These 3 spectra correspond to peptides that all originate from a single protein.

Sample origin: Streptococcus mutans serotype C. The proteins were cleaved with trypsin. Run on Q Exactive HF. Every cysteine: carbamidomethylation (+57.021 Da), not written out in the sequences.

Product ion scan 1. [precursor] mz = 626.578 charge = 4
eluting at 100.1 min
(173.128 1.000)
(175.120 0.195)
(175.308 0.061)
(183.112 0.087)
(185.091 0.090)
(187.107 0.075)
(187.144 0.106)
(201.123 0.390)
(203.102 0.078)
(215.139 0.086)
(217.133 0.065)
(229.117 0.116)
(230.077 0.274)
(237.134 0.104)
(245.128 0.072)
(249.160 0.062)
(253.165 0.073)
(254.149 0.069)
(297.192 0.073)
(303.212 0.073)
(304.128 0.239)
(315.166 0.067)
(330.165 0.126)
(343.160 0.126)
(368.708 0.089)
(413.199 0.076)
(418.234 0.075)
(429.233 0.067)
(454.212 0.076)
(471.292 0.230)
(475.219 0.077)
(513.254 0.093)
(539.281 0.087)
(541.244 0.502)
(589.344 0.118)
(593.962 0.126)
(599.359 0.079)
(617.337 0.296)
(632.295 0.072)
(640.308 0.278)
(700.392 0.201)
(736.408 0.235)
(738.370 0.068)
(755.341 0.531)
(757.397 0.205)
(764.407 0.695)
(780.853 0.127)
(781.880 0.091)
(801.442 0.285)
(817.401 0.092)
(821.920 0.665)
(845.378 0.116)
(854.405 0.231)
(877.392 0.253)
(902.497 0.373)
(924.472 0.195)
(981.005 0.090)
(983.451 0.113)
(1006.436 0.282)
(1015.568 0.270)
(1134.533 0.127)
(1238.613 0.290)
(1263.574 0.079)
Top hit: TVNDILTLASLVEKEGATDDDRK
Estimated probability: 99%
Assigned peaks: a2 at 173.128; b2-H2O at 183.112; b2 at 201.123; y2 at 303.212; b3 at 315.166; internal NDI at 343.160; y3 at 418.234; internal SLVE at 429.233; y11++ at 632.295; y13++ at 738.370; b7 at 757.397; y14++ at 781.880; y15++ at 817.401; y8 at 877.392; y17++ at 924.472; y18++ at 981.005; y9 at 1006.436; y10 at 1134.533; y11 at 1263.574
Probably co-isolated: LRPSYFPFTEPSVEVDVSCFK [z=4] - y3 at 454.212; y4 at 541.244; b5 at 617.337; y5 at 640.308; y6 at 755.341; b6 at 764.407; y7 at 854.405; y8 at 983.451; b10 at 1238.613

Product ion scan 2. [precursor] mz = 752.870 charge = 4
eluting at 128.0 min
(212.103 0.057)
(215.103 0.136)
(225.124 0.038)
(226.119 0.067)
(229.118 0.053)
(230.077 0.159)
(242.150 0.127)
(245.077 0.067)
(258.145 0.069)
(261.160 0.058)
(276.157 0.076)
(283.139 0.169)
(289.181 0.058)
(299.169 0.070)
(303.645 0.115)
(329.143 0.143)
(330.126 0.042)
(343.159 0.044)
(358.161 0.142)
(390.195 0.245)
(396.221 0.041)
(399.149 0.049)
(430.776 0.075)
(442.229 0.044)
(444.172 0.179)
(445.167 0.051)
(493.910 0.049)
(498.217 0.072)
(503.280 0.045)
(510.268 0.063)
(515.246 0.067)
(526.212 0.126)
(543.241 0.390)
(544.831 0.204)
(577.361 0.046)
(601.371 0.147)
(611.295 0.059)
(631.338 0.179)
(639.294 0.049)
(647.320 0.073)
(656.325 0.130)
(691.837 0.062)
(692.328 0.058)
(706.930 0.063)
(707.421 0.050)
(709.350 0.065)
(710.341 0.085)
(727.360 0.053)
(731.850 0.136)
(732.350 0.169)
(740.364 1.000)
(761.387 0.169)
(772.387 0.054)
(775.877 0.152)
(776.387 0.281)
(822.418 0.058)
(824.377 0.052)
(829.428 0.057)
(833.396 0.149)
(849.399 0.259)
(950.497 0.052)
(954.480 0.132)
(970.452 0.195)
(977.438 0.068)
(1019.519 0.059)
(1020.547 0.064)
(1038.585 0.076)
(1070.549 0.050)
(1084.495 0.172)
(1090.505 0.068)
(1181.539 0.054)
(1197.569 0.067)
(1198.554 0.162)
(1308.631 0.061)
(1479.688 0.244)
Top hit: DVDNVLANLDEIFAPGQLNHSDQINEK
Estimated probability: 99%
Assigned peaks: b2 at 215.103; internal APG at 226.119; internal LD at 229.118; internal DN at 230.077; internal QL at 242.150; internal DE at 245.077; y2-H2O at 258.145; internal IF at 261.160; y2 at 276.157; internal PGQ at 283.139; internal LAN at 299.169; internal VDN at 329.143; b3 at 330.126; internal NLD at 343.159; internal LDE at 358.161; y3 at 390.195; internal PGQL at 396.221; internal DNVL at 442.229; b4 at 444.172; y13+++ at 493.910; y4 at 503.280; internal PGQLN at 510.268; a5 at 515.246; b5-NH3 at 526.212; b5 at 543.241; y5 at 631.338; b6-NH3 at 639.294; y17+++ at 647.320; b6 at 656.325; y12++ at 691.837; b7-H2O at 709.350; b7-NH3 at 710.341; b7 at 727.360; y13-NH3++ at 731.850; y13-NH3++ iso1 at 732.350; y13++ at 740.364; y14++ at 775.877; b8-NH3 at 824.377; y7 at 833.396; y15++ at 849.399; b9 at 954.480; y8 at 970.452; y9 at 1084.495; b11-NH3 at 1181.539; y10 at 1197.569; b11 at 1198.554; y11-NH3 at 1308.631

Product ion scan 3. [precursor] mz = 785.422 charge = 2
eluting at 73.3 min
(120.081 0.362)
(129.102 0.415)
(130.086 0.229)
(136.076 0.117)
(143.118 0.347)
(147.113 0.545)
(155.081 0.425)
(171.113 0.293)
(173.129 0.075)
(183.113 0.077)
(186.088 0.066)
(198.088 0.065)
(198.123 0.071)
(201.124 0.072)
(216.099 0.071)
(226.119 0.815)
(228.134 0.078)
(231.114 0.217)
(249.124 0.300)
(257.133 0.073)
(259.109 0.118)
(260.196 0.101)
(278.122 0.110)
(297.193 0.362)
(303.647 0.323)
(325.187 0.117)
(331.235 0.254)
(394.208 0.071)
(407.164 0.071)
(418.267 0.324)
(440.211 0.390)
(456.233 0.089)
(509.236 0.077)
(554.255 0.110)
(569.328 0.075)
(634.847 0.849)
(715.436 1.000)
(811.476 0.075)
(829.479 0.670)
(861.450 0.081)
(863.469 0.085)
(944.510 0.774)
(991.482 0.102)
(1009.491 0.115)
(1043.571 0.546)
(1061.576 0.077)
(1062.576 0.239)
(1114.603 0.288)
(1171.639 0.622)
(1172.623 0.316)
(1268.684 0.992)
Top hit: GLMPGAVDNPSLSAIK
Estimated probability: 99%
Assigned peaks: y1-H2O at 129.102; y1-NH3 at 130.086; a2 at 143.118; y1 at 147.113; internal PG at 155.081; b2 at 171.113; internal SL-CO at 173.129; internal SL-H2O at 183.113; internal SL at 201.124; internal PGA at 226.119; internal GAV at 228.134; y2 at 260.196; internal PGAV at 325.187; y3 at 331.235; y4 at 418.267; b5 at 456.233; internal PGAVDN at 554.255; internal PSLSAI at 569.328; y13++ at 634.847; y7 at 715.436; y8-H2O at 811.476; y8 at 829.479; y9 at 944.510; y10 at 1043.571; y11 at 1114.603; y12 at 1171.639; y13 at 1268.684

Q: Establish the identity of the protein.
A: Endolytic murein transglycosylase (mltG, A0AAX1K374).

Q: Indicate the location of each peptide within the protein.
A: DVDNVLANLDEIFAPGQLNHSDQINEK (82-108), TVNDILTLASLVEKEGATDDDRK (498-520), GLMPGAVDNPSLSAIK (576-591).

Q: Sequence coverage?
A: Together they cover 66 out of 640 residues (10%).